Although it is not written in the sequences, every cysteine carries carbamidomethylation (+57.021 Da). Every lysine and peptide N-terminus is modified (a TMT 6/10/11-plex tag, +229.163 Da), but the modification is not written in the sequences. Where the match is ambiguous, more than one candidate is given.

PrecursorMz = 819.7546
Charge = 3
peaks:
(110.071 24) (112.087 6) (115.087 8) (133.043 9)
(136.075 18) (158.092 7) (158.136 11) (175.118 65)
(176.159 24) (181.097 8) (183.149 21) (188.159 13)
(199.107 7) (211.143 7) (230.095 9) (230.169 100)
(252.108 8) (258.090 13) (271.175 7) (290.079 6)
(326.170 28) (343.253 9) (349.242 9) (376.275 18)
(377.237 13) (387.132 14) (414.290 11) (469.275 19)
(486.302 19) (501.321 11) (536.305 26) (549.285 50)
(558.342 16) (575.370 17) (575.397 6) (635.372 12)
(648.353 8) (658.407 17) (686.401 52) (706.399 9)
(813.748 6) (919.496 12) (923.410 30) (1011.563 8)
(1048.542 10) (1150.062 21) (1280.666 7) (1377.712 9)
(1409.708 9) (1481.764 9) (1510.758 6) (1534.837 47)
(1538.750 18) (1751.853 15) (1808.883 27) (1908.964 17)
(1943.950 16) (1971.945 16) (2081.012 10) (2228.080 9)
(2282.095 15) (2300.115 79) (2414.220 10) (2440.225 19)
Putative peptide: FGDVCDKEEVNGYPTLR, 99%
Modified residues: only the fixed ones; Chemical formula: C102[13C]8H171N25[15N]2O34S; Share of listed intensity explained: 50%; Cleavages seen: 11 of 16; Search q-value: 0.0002; Protein match: Thioredoxin domain-containing protein (NEMVEDRAFT_v1g242783, A7S4E7); Position in protein: 301-317; Species: Nematostella vectensis; Precursor neutral mass: 2456.242 Da; Residues whose order the peaks leave open: G2-D3, C5-D6, V10-N11, P14-L16
Fragment annotation: {"immonium R-NH3": 112.087, "immonium C(cam)": 133.043, "immonium Y": 136.075, "y1-NH3": 158.092, "y1": 175.118, "intact tag": 230.169, "y2-NH3": 271.175, "a1": 349.242, "b1": 377.237, "y4-NH3": 469.275, "y4": 486.302, "b3": 549.285, "b4": 648.353, "parent-H2O+++": 813.748, "y8": 919.496, "b6": 923.410, "y9": 1048.542, "b7": 1280.666, "b8": 1409.708, "a9": 1510.758, "y11": 1534.837, "b9": 1538.750, "b11": 1751.853, "b12": 1808.883, "y14": 1908.964, "a13": 1943.950, "b13": 1971.945, "y16": 2081.012}

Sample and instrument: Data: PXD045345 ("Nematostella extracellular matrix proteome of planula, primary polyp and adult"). organism=Nematostella vectensis. Sample details: material: decellularized mesoglea (extracellular matrix). Enzyme used for proteolysis: trypsin. Spectra were acquired on Q Exactive.